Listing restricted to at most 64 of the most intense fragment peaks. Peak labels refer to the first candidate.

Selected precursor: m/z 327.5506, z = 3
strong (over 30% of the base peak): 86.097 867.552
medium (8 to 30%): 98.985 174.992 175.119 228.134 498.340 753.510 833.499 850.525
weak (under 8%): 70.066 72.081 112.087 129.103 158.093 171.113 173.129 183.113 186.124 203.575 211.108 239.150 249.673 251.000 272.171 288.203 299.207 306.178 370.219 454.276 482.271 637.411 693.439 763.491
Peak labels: 175.119 y1 +R | 288.203 y2 +L | 498.340 y4 +PL | 249.673 y4^2 | 753.510 y6 +VR | 867.552 y7 +N | 228.134 b2 +LN | 693.439 b6 | 158.093 y1-17 | 637.411 y5-17 | 850.525 y7-17 | 211.108 b2-17 | 299.207 a3 | 370.219 int. NVR | 70.066 Imm-P | 72.081 Imm-V | 86.097 Imm-L/I | 112.087 Imm-R-17
Possible sequences:
  LNVRPLLR (confident)
Modifications: none | Chemical formula: C44H81N15O10 | Calculated mass: 979.6291 Da | Intensity explained: 79% | Bond coverage: 5 of 7 | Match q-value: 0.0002 | Precursor neutral mass: 979.630 Da

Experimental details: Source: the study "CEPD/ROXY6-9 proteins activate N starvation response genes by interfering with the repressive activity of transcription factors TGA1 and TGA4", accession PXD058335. Species of origin: Arabidopsis thaliana. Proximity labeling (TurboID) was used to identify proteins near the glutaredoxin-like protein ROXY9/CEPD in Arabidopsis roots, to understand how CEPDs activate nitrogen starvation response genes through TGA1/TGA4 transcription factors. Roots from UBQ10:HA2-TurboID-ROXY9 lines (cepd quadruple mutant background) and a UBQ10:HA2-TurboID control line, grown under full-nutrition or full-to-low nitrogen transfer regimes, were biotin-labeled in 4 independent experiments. The sample: strain: Col-0; material: root; treatment: biotin 150 µM, 1 h; extract: streptavidin pull-down of biotinylated proteins. Digestion enzyme: trypsin. Note that the instrument was Q Exactive HF. Where isotope peaks gave a fragment's charge, it was converted to its singly charged m/z.